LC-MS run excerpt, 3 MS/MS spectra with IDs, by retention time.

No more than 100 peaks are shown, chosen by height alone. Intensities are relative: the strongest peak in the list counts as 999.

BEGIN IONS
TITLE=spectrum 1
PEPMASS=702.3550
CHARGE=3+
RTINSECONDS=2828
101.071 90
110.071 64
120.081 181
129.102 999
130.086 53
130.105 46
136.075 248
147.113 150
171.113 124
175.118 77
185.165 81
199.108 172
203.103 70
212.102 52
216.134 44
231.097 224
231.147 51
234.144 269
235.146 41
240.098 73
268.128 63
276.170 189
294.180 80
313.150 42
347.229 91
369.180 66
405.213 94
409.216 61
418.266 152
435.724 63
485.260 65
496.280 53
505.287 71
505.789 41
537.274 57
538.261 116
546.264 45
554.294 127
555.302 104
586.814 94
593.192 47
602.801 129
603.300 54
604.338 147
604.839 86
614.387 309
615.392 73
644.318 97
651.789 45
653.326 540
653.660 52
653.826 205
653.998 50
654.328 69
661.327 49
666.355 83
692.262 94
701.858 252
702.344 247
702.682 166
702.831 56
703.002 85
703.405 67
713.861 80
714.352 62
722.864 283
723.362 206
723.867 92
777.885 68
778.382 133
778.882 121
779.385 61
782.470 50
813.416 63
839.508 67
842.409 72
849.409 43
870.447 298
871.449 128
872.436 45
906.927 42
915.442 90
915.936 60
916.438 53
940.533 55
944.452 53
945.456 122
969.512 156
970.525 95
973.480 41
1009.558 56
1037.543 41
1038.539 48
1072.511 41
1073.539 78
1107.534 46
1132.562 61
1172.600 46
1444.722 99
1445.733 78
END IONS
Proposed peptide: FKEQQPNTYVGFKEFSR
Confidence in the match: 99%
Mods: none
Cleavages seen: 13 of 16
Observed mass: 2104.043 Da
Residues the ladder does not order: P6-N7, F15-S16
Fragment annotation:
* 653.326 = y16³⁺
* 870.447 = y7
* 722.864 = y12²⁺
* 136.075 = immonium Y
* 723.362 = y12²⁺ iso1
* 276.170 = b2
* 120.081 = immonium F
* 969.512 = y8
* 778.382 = y13-NH3²⁺
* 871.449 = y7 iso1
* 778.882 = y13-NH3²⁺ iso1
* 538.261 = y4
* 1444.722 = y12
* 405.213 = b3
* 723.867 = y12²⁺ iso2
* 915.442 = y15²⁺
* 101.071 = immonium Q
* 666.355 = y5
* 713.861 = y12-H2O²⁺
* 1445.733 = y12 iso1
* 175.118 = y1
* 842.409 = y14-NH3²⁺
* 654.328 = y16³⁺ iso3
* 777.885 = y13-H2O²⁺
* 485.260 = y8²⁺
* 435.724 = y7²⁺
* 813.416 = y6
* 714.352 = y12-NH3²⁺
* 779.385 = y13-NH3²⁺ iso2
* 409.216 = y3
* 1132.562 = y9
* 915.936 = y15²⁺ iso1
* 916.438 = y15²⁺ iso2
* 653.660 = y16³⁺ iso1
* 653.998 = y16³⁺ iso2
* 661.327 = b5
* 872.436 = b7
* 313.150 = PNT internal
* 906.927 = y15-NH3²⁺
* 973.480 = b8

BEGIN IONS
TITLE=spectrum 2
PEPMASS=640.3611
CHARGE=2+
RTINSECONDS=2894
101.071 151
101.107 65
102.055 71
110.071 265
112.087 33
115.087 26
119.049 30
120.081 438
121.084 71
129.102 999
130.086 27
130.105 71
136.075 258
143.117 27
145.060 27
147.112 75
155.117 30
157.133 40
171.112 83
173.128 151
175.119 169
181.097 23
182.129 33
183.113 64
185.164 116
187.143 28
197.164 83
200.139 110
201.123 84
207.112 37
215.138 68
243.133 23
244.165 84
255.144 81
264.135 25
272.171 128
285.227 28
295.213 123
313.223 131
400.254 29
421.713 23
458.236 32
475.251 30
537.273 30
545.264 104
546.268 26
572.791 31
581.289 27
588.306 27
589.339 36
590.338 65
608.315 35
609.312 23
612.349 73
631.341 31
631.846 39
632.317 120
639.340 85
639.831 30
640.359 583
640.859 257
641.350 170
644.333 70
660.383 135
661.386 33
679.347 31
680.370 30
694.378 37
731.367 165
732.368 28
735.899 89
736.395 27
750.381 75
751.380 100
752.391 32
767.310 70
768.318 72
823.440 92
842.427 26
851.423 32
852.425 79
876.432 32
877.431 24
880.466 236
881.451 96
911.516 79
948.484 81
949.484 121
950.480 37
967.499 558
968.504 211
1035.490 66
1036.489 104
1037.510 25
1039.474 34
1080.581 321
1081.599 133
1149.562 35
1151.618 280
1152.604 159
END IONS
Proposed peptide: KAISGYAGFIPR
Confidence in the match: 99%
Mods: none
Cleavages seen: 9 of 11
Observed mass: 1278.708 Da
Residues the ladder does not order: G8-I10
Fragment annotation:
* 640.359 = parent²⁺
* 967.499 = y9
* 120.081 = immonium F
* 1080.581 = y10
* 1151.618 = y11
* 136.075 = immonium Y
* 640.859 = parent²⁺ iso1
* 880.466 = y8
* 968.504 = y9 iso1
* 175.119 = y1
* 731.367 = b8-NH3
* 173.128 = IS-CO internal
* 660.383 = y6
* 313.223 = b3
* 272.171 = y2
* 295.213 = b3-H2O
* 949.484 = y9-H2O
* 200.139 = b2
* 823.440 = y7
* 201.123 = IS internal
* 255.144 = y2-NH3
* 121.084 = immonium F iso1
* 101.107 = a1
* 183.113 = b2-NH3
* 631.846 = parent-NH3²⁺
* 950.480 = y9-H2O iso1
* 589.339 = y5
* 182.129 = b2-H2O
* 112.087 = immonium R-NH3
* 661.386 = y6 iso1
* 475.251 = y9-H2O²⁺
* 400.254 = b4
* 732.368 = b8-NH3 iso1
* 285.227 = a3
* 145.060 = SG internal

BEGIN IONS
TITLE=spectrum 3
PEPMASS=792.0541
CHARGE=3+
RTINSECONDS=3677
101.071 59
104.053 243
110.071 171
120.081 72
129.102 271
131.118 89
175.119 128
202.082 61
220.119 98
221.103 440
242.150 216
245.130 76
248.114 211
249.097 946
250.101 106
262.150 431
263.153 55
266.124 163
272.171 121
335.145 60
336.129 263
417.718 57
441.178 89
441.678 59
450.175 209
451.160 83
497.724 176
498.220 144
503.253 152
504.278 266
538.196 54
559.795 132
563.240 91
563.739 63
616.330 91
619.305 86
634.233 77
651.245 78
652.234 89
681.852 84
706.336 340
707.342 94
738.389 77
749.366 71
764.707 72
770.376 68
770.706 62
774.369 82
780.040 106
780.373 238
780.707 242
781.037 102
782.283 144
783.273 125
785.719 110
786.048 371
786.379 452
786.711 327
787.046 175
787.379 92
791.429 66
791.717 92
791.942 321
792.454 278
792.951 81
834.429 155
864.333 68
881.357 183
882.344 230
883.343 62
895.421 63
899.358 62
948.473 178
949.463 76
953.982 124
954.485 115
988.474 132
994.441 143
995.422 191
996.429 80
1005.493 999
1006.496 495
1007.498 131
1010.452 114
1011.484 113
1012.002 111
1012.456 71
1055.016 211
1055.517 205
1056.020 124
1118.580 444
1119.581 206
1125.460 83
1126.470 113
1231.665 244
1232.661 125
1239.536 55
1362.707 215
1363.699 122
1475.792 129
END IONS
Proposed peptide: QHSN[+0.9840]SNMVIMLIGNKSDLESR
Confidence in the match: 95%
Mods: deamidation on N4
Cleavages seen: 16 of 20
Observed mass: 2373.140 Da
Residues the ladder does not order: S5-V8, L18-E19
Fragment annotation:
* 1005.493 = y9
* 249.097 = b2-NH3
* 1006.496 = y9 iso1
* 786.379 = parent-H2O³⁺ iso1
* 1118.580 = y10
* 262.150 = y2
* 786.048 = parent-H2O³⁺
* 706.336 = y6
* 786.711 = parent-H2O³⁺ iso2
* 504.278 = y4
* 336.129 = b3-NH3
* 1231.665 = y11
* 104.053 = immonium M
* 882.344 = b8-NH3
* 1362.707 = y12
* 1055.016 = y19²⁺
* 248.114 = b2-H2O
* 450.175 = b4-H2O
* 1119.581 = y10 iso1
* 1055.517 = y19²⁺ iso1
* 995.422 = b9-NH3
* 881.357 = b8-H2O
* 948.473 = y8
* 497.724 = b9-H2O²⁺
* 787.046 = parent-H2O³⁺ iso3
* 110.071 = immonium H
* 266.124 = b2
* 834.429 = y7
* 503.253 = y9²⁺
* 782.283 = b7-H2O
* 994.441 = b9-H2O
* 559.795 = y10²⁺
* 988.474 = y9-NH3
* 1007.498 = y9 iso2
* 1475.792 = y13
* 175.119 = y1
* 1232.661 = y11 iso1
* 783.273 = b7-NH3
* 1056.020 = y19²⁺ iso2
* 953.982 = y17²⁺
* 1363.699 = y12 iso1
* 954.485 = y17²⁺ iso1
* 1011.484 = y18²⁺
* 1126.470 = b10-NH3
* 250.101 = b2-NH3 iso1
* 707.342 = y6 iso1
* 563.240 = b10-H2O²⁺
* 616.330 = y11²⁺
* 441.178 = b8-H2O²⁺
* 652.234 = b6-NH3
* 619.305 = y5
* 681.852 = y12²⁺
* 1125.460 = b10-H2O
* 451.160 = b4-NH3
* 996.429 = b9-NH3 iso1
* 651.245 = b6-H2O
* 738.389 = y13²⁺
* 245.130 = IM internal
* 1012.456 = b9
* 749.366 = y20³⁺
* 563.739 = b10-H2O²⁺ iso1
* 883.343 = b8-NH3 iso1
* 899.358 = b8
* 202.082 = SN internal
* 335.145 = b3-H2O
* 101.071 = a1
* 441.678 = b8-H2O²⁺ iso1
* 417.718 = y7²⁺
* 1239.536 = b11-NH3
* 263.153 = y2 iso1
* 538.196 = b5-NH3

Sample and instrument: Species of origin: Homo sapiens. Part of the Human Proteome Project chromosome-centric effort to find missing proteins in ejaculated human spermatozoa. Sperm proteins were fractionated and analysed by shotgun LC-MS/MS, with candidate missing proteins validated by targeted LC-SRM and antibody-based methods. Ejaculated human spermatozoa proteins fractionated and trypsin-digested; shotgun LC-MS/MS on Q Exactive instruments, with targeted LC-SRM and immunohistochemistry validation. The sample: material: ejaculated spermatozoa. The enzyme used for digestion was trypsin. Fragmentation by HCD.